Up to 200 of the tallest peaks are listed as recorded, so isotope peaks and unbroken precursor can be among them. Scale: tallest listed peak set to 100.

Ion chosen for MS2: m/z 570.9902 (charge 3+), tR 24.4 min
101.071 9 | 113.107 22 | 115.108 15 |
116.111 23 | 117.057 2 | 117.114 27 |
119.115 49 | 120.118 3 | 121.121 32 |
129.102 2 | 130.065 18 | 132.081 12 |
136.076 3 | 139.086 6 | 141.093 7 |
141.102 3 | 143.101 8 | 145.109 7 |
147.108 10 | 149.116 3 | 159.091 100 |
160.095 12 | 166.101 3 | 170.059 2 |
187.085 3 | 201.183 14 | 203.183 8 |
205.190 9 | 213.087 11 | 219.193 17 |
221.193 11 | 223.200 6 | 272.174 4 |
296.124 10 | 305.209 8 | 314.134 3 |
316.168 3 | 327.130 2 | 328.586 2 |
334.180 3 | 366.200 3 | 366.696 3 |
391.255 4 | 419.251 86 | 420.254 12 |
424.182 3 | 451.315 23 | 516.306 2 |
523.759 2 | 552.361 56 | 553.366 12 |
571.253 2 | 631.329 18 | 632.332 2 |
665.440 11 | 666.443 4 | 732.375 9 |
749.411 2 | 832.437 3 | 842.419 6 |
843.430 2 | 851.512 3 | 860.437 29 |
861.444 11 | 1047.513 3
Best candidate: (+304.21)-NPDTQWITK(+304.21) (very high, 99%)
Modifications: an iTRAQ 8-plex tag on the N-terminus and an iTRAQ 8-plex tag on K9 | Monoisotopic mass: 1709.9562 Da | Backbone bonds with an ion: 8 of 8 | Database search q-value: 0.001 | Protein: Large ribosomal subunit protein eL15 (rpl15, Q7T3N8) | Protein positions: 145-153 | Residues the ladder does not order: none
Peak assignments: 451.32 is y1+, 552.36 is y2+, 665.44 is y3+, 851.51 is y4+, 419.25 is b1+, 516.31 is b2+, 631.33 is b3+, 732.38 is b4+, 860.44 is b5+, 842.42 is b5-H2O+, 391.26 is a1+, 832.44 is a5+, 213.09 is internal PD, 296.12 is internal PDT-H2O, 314.13 is internal PDT, 101.07 is Imm-Q, 159.09 is Imm-W, 305.21 is whole tag, 113.11 is reporter ion, 115.11 is reporter ion, 116.11 is reporter ion, 117.11 is reporter ion, 119.12 is reporter ion, 120.12 is reporter ion, 121.12 is reporter ion, 160.10 is Imm-W isotope, 420.25 is b1+ isotope, 553.37 is y2+ isotope, 632.33 is b3+ isotope, 666.44 is y3+ isotope, 843.43 is b5-H2O+ isotope, 861.44 is b5+ isotope

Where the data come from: Peptides were produced with trypsin as the protease. Run on Q Exactive.